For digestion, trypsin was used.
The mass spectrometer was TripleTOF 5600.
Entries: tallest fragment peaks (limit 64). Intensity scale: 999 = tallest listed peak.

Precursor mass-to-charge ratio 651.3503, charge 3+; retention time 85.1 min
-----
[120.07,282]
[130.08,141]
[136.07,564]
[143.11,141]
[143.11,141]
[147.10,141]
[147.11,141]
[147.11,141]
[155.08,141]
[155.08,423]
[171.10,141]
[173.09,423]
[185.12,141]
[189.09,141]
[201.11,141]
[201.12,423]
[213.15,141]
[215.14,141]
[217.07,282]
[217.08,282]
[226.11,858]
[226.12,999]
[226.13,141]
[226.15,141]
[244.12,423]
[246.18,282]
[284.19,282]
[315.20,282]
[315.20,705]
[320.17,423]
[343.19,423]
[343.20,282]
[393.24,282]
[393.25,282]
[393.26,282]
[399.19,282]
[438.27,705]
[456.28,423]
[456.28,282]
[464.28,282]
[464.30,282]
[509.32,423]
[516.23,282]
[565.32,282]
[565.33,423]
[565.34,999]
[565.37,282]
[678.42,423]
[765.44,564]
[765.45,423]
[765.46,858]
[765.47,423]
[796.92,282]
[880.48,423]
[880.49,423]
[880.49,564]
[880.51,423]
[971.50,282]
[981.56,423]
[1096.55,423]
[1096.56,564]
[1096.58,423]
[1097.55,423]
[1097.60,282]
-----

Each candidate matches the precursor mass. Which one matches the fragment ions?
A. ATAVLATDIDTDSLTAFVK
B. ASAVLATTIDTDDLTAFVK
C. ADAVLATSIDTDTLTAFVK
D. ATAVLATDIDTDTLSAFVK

It is A, ATAVLATDIDTDSLTAFVK. In terms of matched b and y ions, the counts are 12 for A, 6 for B, 6 for C and 10 for D.

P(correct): 99%
Annotated peaks: 147.11: y1; 155.08: b2-H2O; 226.12: b3-H2O; 246.18: y2; 284.19: internal AVL; 315.20: a4; 343.20: b4; 393.25: y3; 438.27: b5-H2O; 456.28: b5; 464.28: y4; 509.32: b6-H2O; 565.34: y5; 678.42: y6; 765.45: y7; 796.92: y15-NH3++; 880.48: y8; 971.50: b10; 1096.55: y10; 1097.55: y10 iso1